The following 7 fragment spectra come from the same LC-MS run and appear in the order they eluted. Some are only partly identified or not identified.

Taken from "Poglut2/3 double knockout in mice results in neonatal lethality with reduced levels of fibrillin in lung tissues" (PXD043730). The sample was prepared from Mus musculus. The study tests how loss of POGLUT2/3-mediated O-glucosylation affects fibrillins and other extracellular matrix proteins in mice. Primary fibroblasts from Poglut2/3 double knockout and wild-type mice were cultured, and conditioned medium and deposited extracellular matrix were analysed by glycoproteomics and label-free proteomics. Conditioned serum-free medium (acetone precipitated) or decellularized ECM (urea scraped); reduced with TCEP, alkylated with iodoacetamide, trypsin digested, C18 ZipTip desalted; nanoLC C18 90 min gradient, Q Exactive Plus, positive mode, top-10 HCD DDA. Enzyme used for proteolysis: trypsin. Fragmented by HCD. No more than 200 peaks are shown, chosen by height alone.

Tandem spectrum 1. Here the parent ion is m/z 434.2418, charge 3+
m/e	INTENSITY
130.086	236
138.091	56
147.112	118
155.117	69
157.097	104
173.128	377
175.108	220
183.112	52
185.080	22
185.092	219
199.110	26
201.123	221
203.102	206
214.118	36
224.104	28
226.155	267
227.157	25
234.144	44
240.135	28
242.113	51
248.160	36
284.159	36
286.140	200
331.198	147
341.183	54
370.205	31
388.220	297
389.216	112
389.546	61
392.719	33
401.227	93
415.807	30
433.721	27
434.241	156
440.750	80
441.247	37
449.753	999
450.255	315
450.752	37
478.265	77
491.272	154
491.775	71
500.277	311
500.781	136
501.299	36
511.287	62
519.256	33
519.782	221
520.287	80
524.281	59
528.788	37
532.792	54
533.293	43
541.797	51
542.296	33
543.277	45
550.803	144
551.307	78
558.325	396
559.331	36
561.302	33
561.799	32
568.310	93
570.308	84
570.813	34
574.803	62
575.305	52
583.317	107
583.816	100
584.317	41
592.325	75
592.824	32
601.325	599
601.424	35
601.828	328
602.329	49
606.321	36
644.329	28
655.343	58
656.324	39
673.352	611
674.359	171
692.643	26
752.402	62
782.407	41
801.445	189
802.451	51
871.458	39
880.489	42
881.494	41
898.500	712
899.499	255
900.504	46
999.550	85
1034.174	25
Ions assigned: 147.112 y1, 234.144 y2, 331.198 y3, 388.220 y4, 501.299 y5, 558.325 y6, 673.352 y7, 801.445 y8, 401.227 y8^2+, 898.500 y9, 449.753 y9^2+, 999.550 y10, 550.803 y11^2+, 601.325 y12^2+, 201.123 b2, 500.277 b5, 130.086 y1-NH3, 157.097 y3-H2O^2+, 370.205 y4-H2O, 655.343 y7-H2O, 656.324 y7-NH3, 880.489 y9-H2O, 440.750 y9-H2O^2+, 491.272 y10-H2O^2+, 541.797 y11-H2O^2+, 592.325 y12-H2O^2+, 183.112 b2-H2O, 284.159 b3-H2O, 782.407 b8-H2O, 173.128 a2, 434.241 p^3+, 175.108 int. TT-CO, 185.092 int. PS, 199.110 int. TP, 203.102 int. TT, 224.104 int. GPS-H2O, 226.155 int. PK, 242.113 int. GPS, 286.140 int. N(deam)GL, 341.183 int. PKN(deam), 511.287 int. PKN(deam)GL, 568.310 int. PKN(deam)GLG, 227.157 int. PK isotope, 441.247 y9-H2O^2+ isotope, 450.255 y9^2+ isotope, 491.775 y10-H2O^2+ isotope, 542.296 y11-H2O^2+ isotope, 551.307 y11^2+ isotope, 559.331 y6 isotope, 592.824 y12-H2O^2+ isotope, 601.828 y12^2+ isotope, 602.329 y12^2+ 2nd isotope, 674.359 y7 isotope, 802.451 y8 isotope, 881.494 y9-H2O isotope, 899.499 y9 isotope, 900.504 y9 2nd isotope
Candidate sequences: {"VTTTPKN(deam)GLGPSK": "99%"}

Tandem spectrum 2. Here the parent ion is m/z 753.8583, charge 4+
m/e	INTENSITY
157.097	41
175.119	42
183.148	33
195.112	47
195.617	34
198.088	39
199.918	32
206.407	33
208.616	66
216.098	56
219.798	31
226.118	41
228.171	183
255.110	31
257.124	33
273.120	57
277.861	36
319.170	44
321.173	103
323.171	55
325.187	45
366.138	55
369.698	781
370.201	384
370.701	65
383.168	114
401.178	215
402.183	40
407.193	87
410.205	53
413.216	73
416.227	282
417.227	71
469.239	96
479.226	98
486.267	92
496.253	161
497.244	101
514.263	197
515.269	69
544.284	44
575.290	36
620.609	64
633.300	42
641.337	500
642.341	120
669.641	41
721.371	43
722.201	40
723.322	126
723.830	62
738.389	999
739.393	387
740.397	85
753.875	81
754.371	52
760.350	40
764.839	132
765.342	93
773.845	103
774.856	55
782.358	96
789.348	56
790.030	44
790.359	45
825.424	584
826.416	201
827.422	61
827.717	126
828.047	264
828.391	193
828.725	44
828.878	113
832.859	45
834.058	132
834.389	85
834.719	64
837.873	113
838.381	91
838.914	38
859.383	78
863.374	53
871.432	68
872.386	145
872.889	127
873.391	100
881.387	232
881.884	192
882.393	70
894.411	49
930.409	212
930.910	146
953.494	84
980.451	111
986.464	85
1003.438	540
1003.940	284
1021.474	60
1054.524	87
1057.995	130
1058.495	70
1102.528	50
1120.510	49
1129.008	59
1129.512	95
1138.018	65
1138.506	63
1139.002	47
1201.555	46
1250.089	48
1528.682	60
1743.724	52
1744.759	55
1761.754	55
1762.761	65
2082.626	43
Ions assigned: 175.119 y1, 319.170 y3, 416.227 y4, 208.616 y4^2+, 544.284 y5, 641.337 y6, 321.173 y6^2+, 738.389 y7, 369.698 y7^2+, 825.424 y8, 413.216 y8^2+, 1054.524 y10, 1201.555 y22^2+, 1250.089 y23^2+, 273.120 b3, 401.178 b5, 514.263 b6, 1138.018 b22^2+, 721.371 y7-NH3, 255.110 b3-H2O, 383.168 b5-H2O, 496.253 b6-H2O, 1021.474 b20-H2O^2+, 1129.008 b22-H2O^2+, 1129.512 b22-NH3^2+, 486.267 a6, 195.112 int. PP, 198.088 int. SQ-H2O, 216.098 int. SQ, 226.118 int. PQ, 257.124 int. QGA, 323.171 int. PPQ, 407.193 int. PPPD, 410.205 int. QSPP, 370.201 y7^2+ isotope, 370.701 y7^2+ 2nd isotope, 402.183 b5 isotope, 417.227 y4 isotope, 515.269 b6 isotope, 642.341 y6 isotope, 739.393 y7 isotope, 740.397 y7 2nd isotope
Candidate sequences: {"GSQGAIPPPDKAQHN(deam)DSEQTQSPPQPGSR": "80%"}

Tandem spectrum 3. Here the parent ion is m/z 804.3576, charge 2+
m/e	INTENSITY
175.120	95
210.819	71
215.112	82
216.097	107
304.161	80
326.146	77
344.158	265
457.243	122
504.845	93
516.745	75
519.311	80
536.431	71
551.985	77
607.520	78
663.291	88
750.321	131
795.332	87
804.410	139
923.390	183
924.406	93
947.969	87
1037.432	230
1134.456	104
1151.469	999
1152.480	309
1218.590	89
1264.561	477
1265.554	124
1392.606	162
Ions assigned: 175.120 y1, 304.161 y2, 923.390 y7, 1037.432 y8, 1151.469 y9, 1264.561 y10, 1392.606 y11, 216.097 b2, 344.158 b3, 457.243 b4, 1134.456 y9-NH3, 326.146 b3-H2O, 1152.480 y9 isotope, 1265.554 y10 isotope
Candidate sequences: {"NTQINNSW(diox)GQEER": "85%"}

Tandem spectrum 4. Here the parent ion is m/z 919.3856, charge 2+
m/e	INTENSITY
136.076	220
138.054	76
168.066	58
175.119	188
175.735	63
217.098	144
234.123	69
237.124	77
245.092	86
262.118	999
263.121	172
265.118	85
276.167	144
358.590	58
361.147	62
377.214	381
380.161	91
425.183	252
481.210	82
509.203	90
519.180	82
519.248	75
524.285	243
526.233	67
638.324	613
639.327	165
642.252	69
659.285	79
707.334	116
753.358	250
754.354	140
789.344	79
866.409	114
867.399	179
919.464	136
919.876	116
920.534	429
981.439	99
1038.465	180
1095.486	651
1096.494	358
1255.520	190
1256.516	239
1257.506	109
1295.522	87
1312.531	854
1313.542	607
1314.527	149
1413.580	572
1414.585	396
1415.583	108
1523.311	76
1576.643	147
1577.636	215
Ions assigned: 175.119 y1, 276.167 y2, 377.214 y3, 524.285 y4, 638.324 y5, 753.358 y6, 867.399 y7, 981.439 y8, 1038.465 y9, 1095.486 y10, 1255.520 y11, 1312.531 y12, 1413.580 y13, 1576.643 y14, 262.118 b2, 425.183 b3, 526.233 b4, 1295.522 y12-NH3, 245.092 b2-NH3, 509.203 b4-NH3, 234.123 a2, 237.124 int. YT-CO, 265.118 int. YT, 136.076 imm. Y, 263.121 b2 isotope, 639.327 y5 isotope, 754.354 y6 isotope, 1096.494 y10 isotope, 1256.516 y11 isotope, 1313.542 y12 isotope, 1414.585 y13 isotope, 1415.583 y13 2nd isotope, 1577.636 y14 isotope
Candidate sequences: {"FNYTGC(cam)GGNNN(deam)NFTTR": "90%", "FNYTGC(cam)GGNNNN(deam)FTTR": "5%"}
Localization is not certain.

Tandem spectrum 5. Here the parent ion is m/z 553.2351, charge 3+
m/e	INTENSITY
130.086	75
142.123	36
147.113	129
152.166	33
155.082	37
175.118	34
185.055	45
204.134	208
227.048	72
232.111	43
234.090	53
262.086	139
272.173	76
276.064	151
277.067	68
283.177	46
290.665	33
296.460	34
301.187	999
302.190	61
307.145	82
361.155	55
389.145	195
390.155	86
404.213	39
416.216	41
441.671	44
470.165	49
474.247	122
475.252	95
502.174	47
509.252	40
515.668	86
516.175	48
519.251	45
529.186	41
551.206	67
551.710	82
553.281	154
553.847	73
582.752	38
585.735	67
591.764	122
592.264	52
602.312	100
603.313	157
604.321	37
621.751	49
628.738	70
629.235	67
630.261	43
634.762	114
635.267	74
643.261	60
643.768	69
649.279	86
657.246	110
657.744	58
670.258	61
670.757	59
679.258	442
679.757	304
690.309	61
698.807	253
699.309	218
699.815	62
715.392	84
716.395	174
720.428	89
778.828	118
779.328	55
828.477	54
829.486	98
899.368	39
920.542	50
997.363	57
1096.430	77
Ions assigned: 147.113 y1, 204.134 y2, 301.187 y3, 416.216 y4, 591.764 y10^2+, 649.279 y11^2+, 698.807 y12^2+, 778.828 y13^2+, 262.086 b2, 361.155 b3, 130.086 y1-NH3, 283.177 y3-H2O, 582.752 y10-H2O^2+, 234.090 a2, 302.190 y3 isotope, 592.264 y10^2+ isotope, 699.309 y12^2+ isotope, 699.815 y12^2+ 2nd isotope, 779.328 y13^2+ isotope
Candidate sequences: {"TC(cam)VDINEC(cam)VLDPGK + a calcium ion in place of two protons (+37.947 Da) (site open)": "90%"}

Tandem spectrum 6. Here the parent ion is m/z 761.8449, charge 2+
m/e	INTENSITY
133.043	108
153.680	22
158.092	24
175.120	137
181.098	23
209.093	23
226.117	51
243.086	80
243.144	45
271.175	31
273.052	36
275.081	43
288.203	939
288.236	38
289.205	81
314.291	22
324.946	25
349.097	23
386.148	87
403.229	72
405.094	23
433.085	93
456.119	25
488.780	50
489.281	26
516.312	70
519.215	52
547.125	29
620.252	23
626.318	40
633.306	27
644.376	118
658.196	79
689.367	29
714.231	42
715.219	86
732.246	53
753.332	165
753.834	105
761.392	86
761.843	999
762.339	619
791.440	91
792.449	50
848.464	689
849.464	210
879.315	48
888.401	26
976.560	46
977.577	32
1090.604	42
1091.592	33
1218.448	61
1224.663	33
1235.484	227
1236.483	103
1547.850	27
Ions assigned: 175.120 y1, 288.203 y2, 403.229 y3, 516.312 y4, 644.376 y5, 791.440 y6, 848.464 y7, 976.560 y8, 488.780 y8^2+, 1090.604 y9, 273.052 b2, 433.085 b3, 547.125 b4, 732.246 b6, 879.315 b7, 1235.484 b10, 158.092 y1-NH3, 271.175 y2-NH3, 658.196 b5-NH3, 714.231 b6-H2O, 715.219 b6-NH3, 1218.448 b10-NH3, 405.094 a3, 753.332 p-NH3^2+, 761.843 p^2+, 243.144 int. NK, 275.081 int. C(cam)N, 133.043 imm. C(cam), 289.205 y2 isotope, 489.281 y8^2+ isotope, 753.834 p-NH3^2+ isotope, 762.339 p^2+ isotope, 792.449 y6 isotope, 849.464 y7 isotope, 1236.483 b10 isotope
Candidate sequences: {"C(pyrocam)EC(cam)NKGFQLDIR": "75%"}

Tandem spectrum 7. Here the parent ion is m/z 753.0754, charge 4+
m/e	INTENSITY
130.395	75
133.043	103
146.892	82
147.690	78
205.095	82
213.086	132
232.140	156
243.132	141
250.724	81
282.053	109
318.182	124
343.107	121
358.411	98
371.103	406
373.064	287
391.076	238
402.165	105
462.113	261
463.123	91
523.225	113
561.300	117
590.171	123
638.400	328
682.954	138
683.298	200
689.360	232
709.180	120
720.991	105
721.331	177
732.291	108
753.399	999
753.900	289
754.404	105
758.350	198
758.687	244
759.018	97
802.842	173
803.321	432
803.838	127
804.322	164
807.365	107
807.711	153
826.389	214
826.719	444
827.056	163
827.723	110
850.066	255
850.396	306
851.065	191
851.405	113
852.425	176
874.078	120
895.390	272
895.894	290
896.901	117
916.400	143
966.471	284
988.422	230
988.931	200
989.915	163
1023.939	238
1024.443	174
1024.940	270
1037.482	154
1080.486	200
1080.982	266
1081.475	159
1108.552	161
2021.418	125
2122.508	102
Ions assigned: 561.300 y4, 721.331 y5, 802.842 y12^2+, 895.390 y14^2+, 988.422 y16^2+, 1023.939 y17^2+, 682.954 y17^3+, 1080.486 y18^2+, 758.350 y19^3+, 807.365 y20^3+, 826.389 y21^3+, 850.066 y22^3+, 391.076 b3, 462.113 b4, 590.171 b6, 916.400 b17^2+, 373.064 b3-H2O, 318.182 int. GFL, 133.043 imm. C(cam), 758.687 y19^3+ isotope, 759.018 y19^3+ 2nd isotope, 826.719 y21^3+ isotope, 827.056 y21^3+ 2nd isotope, 850.396 y22^3+ isotope, 895.894 y14^2+ isotope, 988.931 y16^2+ isotope, 1024.443 y17^2+ isotope, 1024.940 y17^2+ 2nd isotope, 1080.982 y18^2+ isotope, 1081.475 y18^2+ 2nd isotope
Candidate sequences: {"C(pyrocam)SC(cam)AAGFLLAADGKHC(cam)EDVNEC(cam)ETRR": "40%"}